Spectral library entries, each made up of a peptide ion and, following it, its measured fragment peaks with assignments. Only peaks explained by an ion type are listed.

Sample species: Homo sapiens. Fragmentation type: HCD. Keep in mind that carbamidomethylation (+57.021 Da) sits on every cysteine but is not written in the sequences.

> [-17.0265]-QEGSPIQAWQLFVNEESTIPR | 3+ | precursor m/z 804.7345
[101.0714, 180] = Imm-Q
[102.0555, 92] = Imm-E
[117.0663, 365] = internal GS-CO
[120.0811, 836] = Imm-F
[145.0607, 120] = internal GS
[159.0918, 246] = Imm-W
[175.1192, 174] = y1
[183.1494, 742] = internal PI-CO
[211.1442, 148] = internal PI
[223.0745, 82] = b2-H2O
[241.0820, 228] = b2
[244.0932, 149] = internal NE
[255.1449, 94] = y2-NH3
[259.0933, 127] = internal EE
[272.1719, 769] = y2
[315.1456, 147] = internal WQ
[339.2029, 360] = internal PIQ
[357.1403, 242] = a4
[367.1249, 365] = b4-H2O
[385.1354, 430] = b4
[385.2556, 167] = y3
[386.1821, 189] = internal QAW
[410.2392, 200] = internal PIQA
[464.1776, 164] = b5-H2O
[482.1889, 108] = b5
[486.3048, 145] = y4
[514.2410, 108] = internal QAWQ
[567.2775, 278] = a6
[573.3362, 411] = y5
[595.2732, 273] = b6
[596.3196, 93] = internal PIQAW
[702.3781, 393] = y6
[723.3291, 118] = b7
[724.3788, 224] = internal PIQAWQ
[794.3694, 358] = b8
[831.4196, 252] = y7
[945.4648, 999] = y8
[980.4472, 90] = b9
[1044.5327, 546] = y9
[1174.5815, 95] = y10-NH3
[1191.6011, 525] = y10
[1221.5879, 168] = b11
[1304.6877, 291] = y11
[1432.7532, 130] = y12
Probability correct: 99%

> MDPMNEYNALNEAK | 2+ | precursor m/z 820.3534
[129.1021, 388] = y1-H2O
[130.0860, 124] = y1-NH3
[136.0754, 261] = Imm-Y
[147.1124, 248] = y1
[200.1379, 81] = y2-H2O
[201.1052, 722] = internal PM-CO
[201.1203, 69] = y2-NH3
[213.0863, 114] = internal DP
[218.1496, 405] = y2
[219.0800, 74] = a2
[226.0807, 91] = internal NE-H2O
[229.0993, 515] = internal PM
[244.0921, 268] = internal NE
[247.0726, 99] = b2
[329.1813, 302] = y3-H2O
[343.1422, 432] = internal PMN
[344.1257, 96] = b3
[347.1927, 140] = y3
[444.2011, 98] = y4-NH3
[461.2331, 529] = y4
[472.1854, 349] = internal PMNE
[574.3209, 162] = y5
[645.3577, 385] = y6
[697.3203, 342] = y12²⁺
[759.4033, 600] = y7
[922.4610, 878] = y8
[1033.4872, 128] = y9-H2O
[1051.4993, 385] = y9
[1148.5223, 114] = y10-NH3
[1165.5347, 999] = y10
[1296.5842, 153] = y11
Probability correct: 99%